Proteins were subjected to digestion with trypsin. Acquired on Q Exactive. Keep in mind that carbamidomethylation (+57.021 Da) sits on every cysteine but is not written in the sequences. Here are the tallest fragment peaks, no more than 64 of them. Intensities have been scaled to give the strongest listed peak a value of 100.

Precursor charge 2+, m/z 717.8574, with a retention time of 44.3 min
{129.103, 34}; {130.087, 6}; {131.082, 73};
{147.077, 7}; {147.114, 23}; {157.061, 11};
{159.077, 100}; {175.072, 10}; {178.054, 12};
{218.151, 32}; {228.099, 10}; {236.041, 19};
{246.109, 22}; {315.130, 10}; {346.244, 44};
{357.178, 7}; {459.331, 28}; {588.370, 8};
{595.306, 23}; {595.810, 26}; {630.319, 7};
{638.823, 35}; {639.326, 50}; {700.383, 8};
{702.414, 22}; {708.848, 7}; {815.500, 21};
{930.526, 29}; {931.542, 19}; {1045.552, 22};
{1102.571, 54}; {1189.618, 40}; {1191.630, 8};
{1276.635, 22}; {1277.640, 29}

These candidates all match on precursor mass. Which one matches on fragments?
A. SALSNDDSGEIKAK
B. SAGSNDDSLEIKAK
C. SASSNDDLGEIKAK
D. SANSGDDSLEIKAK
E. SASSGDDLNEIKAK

The answer is SASSGDDLNEIKAK, option E.

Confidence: high
Explained peaks: 129.103 y_1-H2O, 130.087 y_1-NH3, 131.082 a_2, 147.077 SS-CO internal, 147.114 y_1, 157.061 SS-H2O internal, 159.077 b_2, 175.072 SS internal, 218.151 y_2, 228.099 b_3-H2O, 246.109 b_3, 315.130 b_4-H2O, 346.244 y_3, 357.178 LNE internal, 459.331 y_4, 588.370 y_5, 595.306 y_11 2+, 595.810 y_11 2+ isotope, 630.319 y_12-NH3 2+, 638.823 y_12 2+, 639.326 y_12 2+ isotope, 702.414 y_6, 708.848 prec-H2O 2+, 815.500 y_7, 930.526 y_8, 1045.552 y_9, 1102.571 y_10, 1189.618 y_11, 1276.635 y_12, 1277.640 y_12 isotope